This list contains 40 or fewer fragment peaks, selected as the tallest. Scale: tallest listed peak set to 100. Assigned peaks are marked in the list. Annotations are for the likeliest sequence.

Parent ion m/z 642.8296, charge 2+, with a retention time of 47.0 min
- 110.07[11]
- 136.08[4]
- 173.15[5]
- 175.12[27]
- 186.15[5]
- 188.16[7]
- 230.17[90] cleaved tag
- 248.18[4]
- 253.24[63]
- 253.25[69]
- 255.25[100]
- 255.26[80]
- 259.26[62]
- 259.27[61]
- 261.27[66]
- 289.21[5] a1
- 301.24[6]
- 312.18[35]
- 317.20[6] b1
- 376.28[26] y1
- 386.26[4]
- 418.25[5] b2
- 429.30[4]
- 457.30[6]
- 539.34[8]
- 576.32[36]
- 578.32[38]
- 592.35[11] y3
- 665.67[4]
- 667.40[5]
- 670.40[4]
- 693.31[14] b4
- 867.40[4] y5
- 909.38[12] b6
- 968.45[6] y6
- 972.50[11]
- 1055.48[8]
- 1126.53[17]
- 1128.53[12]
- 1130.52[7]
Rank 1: (tmt)-STC(cam)DTDK(tmt)
Conf.: fairly confident
PTMs: a TMT 6/10/11-plex tag on the N-terminus, carbamidomethylation on C3 and a TMT 6/10/11-plex tag on K7
Molecular formula: C46[13C]8H91N11[15N]2O20S
Calculated monoisotopic mass: 1283.6433 Da
Precursor error: +1.0 ppm
Matched intensity: 19%
Source protein: Glutathione S-transferase omega (MGAL_10B061741, A0A8B6GQW2)
Residues: 202-208
Taxon: Mytilus galloprovincialis
Precursor neutral mass: 1283.645 Da

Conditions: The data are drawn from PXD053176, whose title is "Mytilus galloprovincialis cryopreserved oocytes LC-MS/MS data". The sample was taken from Mytilus galloprovincialis. Sample details: material: oocytes; multiplexed conditions: seawater control, DMSO 1.5 M, ethylene glycol 1.5 M, each cryoprotectant with flash freezing or monitored slow freezing; fraction: 2. Digested with trypsin. Spectra from LTQ Orbitrap Elite.